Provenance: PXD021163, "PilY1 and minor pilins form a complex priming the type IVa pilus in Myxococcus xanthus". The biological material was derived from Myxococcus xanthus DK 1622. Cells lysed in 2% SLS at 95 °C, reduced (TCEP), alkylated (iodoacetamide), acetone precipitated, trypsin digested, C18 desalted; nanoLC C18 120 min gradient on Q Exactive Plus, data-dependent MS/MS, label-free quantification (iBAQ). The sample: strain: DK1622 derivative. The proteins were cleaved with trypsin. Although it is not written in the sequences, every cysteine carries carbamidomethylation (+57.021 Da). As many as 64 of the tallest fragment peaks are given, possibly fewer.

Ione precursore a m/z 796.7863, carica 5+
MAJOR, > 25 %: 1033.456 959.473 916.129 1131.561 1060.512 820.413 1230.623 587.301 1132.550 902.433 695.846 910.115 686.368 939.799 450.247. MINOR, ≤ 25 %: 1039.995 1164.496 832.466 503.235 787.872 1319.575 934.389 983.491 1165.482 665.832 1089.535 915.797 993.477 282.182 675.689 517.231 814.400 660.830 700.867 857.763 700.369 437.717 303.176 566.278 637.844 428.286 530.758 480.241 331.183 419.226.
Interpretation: MGYGGHISMVMAGTQPALVHDKAPEAAQATGTDVHFQR - 90%
PTMs: none; Elemental formula: C171H267N51O53S3; Calculated mass: 3978.8927 Da; Explained intensity: 62%; Backbone bonds with an ion: 17 of 37; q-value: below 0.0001; Source protein: Lipoprotein (MXAN_1342, Q1DCM4); Residues: 239-276; Residues the ladder does not order: M1-M9, G13-Q15, P16-L18, H20-A23, P24-A26, A27-Q28, T32-D33, Q37-R38
What each peak is:
ion	m/z
y2	303.176
y3	450.247
y4	587.301
y5	686.368
y7	902.433
y8	959.473
y8++	480.241
y9	1060.512
y9++	530.758
y10	1131.561
y10++	566.278
y12++	665.832
y15++	814.400
y19++	1039.995
y20++	1089.535
y23+++	820.413
y26+++	915.797
b9	934.389
b10	1033.456
b10++	517.231
b11	1164.496
b22-H2O++	1132.550
internal PAL	282.182